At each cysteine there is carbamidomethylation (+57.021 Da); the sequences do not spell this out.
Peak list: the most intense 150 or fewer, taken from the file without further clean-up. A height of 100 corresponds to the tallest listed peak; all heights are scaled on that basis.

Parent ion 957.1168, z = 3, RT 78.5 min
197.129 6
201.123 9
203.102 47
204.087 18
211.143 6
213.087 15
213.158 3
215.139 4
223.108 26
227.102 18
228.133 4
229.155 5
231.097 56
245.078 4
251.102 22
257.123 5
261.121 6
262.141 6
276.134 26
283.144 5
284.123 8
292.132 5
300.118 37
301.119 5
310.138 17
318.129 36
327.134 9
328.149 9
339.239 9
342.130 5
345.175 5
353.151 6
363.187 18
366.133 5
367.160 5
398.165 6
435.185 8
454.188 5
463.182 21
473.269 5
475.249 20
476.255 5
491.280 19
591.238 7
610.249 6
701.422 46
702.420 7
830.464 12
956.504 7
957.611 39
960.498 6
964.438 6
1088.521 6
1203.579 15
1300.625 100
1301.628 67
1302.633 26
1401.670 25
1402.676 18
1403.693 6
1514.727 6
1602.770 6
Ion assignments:
  262.141 y2 +DK
  363.187 y3 +T
  491.280 y4 +K
  701.422 y6 +PI
  830.464 y7 +E
  1203.579 y10 +DEE
  1300.625 y11 +P
  1401.670 y12 +T
  231.097 b2 +TE
  318.129 b3 +S
  345.175 y3-H2O
  473.269 y4-H2O
  213.087 b2-H2O
  300.118 b3-H2O
  463.182 b4-H2O
  610.249 b5-H2O
  203.102 a2
  197.129 int(LT-H2O)
  201.123 int(SL)
  211.143 int(PI)
  215.139 int(LT)
  223.108 int(SY-CO)
  227.102 int(PE)
  245.078 int(DE)
  251.102 int(SY)
  257.123 int(QQ)
  276.134 int(FQ)
  284.123 int(GPE)
  310.138 int(PET-H2O)
  328.149 int(PET)
  339.239 int(PIK)
  342.130 int(PDE)
  301.119 b3-H2O iso1
  702.420 y6 iso1
  1301.628 y11 iso1
  1302.633 y11 iso2
  1402.676 y12 iso1
Possible peptides:
  TESYFQQGPETSLTPDEEEPIKTDK (90%)
Mods: none
Theoretical neutral mass: 2868.3189 Da
Share of listed intensity explained: 79%
Bonds covered: 10 of 24
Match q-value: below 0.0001
Residues whose order the peaks leave open: T1-E2, Y4-L13, D16-E18, P20-I21, D24-K25

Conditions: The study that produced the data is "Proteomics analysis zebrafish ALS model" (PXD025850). Taxonomy: Danio rerio. Sample details: material: whole larvae; time: 6 days post fertilization. Proteins were proteolysed with trypsin. Note that the instrument was Q Exactive.